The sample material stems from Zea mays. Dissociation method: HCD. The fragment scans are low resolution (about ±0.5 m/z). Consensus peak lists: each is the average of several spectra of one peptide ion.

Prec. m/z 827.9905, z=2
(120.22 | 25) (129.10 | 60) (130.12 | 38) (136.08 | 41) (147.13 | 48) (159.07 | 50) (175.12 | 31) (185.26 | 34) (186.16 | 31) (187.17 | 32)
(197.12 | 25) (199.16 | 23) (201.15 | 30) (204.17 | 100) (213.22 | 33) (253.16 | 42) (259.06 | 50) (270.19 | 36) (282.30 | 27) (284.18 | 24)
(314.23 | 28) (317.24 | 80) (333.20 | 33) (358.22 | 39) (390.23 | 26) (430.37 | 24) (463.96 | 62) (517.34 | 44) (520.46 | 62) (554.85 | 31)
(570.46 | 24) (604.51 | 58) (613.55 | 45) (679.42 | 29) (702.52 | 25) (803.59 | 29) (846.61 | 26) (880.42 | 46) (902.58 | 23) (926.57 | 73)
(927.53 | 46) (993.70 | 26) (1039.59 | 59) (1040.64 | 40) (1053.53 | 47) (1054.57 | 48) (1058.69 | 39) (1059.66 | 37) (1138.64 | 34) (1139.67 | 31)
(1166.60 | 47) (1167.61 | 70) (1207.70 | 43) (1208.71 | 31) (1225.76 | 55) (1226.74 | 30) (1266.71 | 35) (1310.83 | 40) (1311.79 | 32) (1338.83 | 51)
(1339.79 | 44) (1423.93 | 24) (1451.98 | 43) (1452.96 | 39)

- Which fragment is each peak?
  y1 at 147.13, y2 at 204.17, y3 at 317.24, y4 at 430.37, y5 at 517.34, y10 at 1058.69, b2 at 270.19, b8 at 926.57, b8^2+ at 463.96, b9 at 1039.59, b9^2+ at 520.46, b10 at 1138.64, b11 at 1225.76, b11^2+ at 613.55, b12 at 1338.83, b13 at 1451.98, y1-H2O at 129.10, b2-NH3 at 253.16, b11-H2O at 1207.70, a13 at 1423.93, b8 isotope at 927.53, b9 isotope at 1040.64, b11-H2O isotope at 1208.71, b11 isotope at 1226.74, b12 isotope at 1339.79, b13 isotope at 1452.96

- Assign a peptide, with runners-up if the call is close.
  IRPTETEVLVSILGK 0.99

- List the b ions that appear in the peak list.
  b2, b8, b9, b10, b11, b12 and b13.

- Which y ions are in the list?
  y1, y2, y3, y4, y5 and y10.